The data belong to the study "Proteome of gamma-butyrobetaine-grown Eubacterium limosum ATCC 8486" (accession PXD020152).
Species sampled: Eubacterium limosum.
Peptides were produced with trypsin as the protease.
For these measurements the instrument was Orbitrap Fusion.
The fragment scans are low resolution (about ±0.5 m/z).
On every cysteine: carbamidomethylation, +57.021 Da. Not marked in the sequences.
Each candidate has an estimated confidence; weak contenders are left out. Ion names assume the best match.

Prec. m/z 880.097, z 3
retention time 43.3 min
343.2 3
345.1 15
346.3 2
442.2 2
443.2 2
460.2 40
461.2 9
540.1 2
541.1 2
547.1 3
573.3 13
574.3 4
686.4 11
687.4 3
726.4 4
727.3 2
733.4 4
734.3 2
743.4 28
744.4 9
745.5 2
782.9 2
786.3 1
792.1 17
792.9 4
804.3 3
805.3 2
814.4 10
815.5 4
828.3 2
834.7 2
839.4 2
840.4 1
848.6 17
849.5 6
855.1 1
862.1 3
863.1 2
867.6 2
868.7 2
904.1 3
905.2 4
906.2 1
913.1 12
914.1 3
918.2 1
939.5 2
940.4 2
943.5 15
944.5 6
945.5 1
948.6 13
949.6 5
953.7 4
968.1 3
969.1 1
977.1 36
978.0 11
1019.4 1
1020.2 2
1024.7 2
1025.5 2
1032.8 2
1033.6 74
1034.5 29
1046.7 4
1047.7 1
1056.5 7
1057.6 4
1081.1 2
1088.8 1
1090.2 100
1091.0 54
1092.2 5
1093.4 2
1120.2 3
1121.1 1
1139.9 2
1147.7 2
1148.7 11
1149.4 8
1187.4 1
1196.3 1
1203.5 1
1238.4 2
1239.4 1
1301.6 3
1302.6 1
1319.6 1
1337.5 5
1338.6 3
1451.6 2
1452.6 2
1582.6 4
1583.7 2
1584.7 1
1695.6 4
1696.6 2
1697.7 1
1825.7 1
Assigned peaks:
343.2 b4
345.1 y3
443.2 y4-17
460.2 y4
461.2 y4 isotope
547.1 b6
573.3 y5
574.3 y5 isotope
686.4 y6
687.4 y6 isotope
733.4 b8
734.3 b8 isotope
743.4 y7
744.4 y7 isotope
792.1 b16^2
804.3 b9
814.4 y8
815.5 y8 isotope
848.6 b17^2
905.2 b10
906.2 b10 isotope
913.1 b18^2
939.5 b19-18^2
943.5 y9
944.5 y9 isotope
948.6 b19^2
953.7 y18^2
977.1 b20^2
1033.6 b21^2
1046.7 y20^2
1056.5 y10
1057.6 y10 isotope
1090.2 b22^2
1120.2 y21^2
1147.7 b23^2
1148.7 y22^2
1238.4 b13
1239.4 b13 isotope
1301.6 y12
1302.6 y12 isotope
1337.5 b14
1338.6 b14 isotope
1451.6 b15
1452.6 b15 isotope
1582.6 b16
1583.7 b16 isotope
1695.6 b17
1696.6 b17 isotope
Peptide matches:
* DAGVGFN[Deamidated]AATGEFVNMIEAGIIDPTK (probable)
Calculated monoisotopic mass: 2637.2632 Da | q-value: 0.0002 | Order not shown by the fragments: D1-V4, N7-A8, G11-F13, P24-K26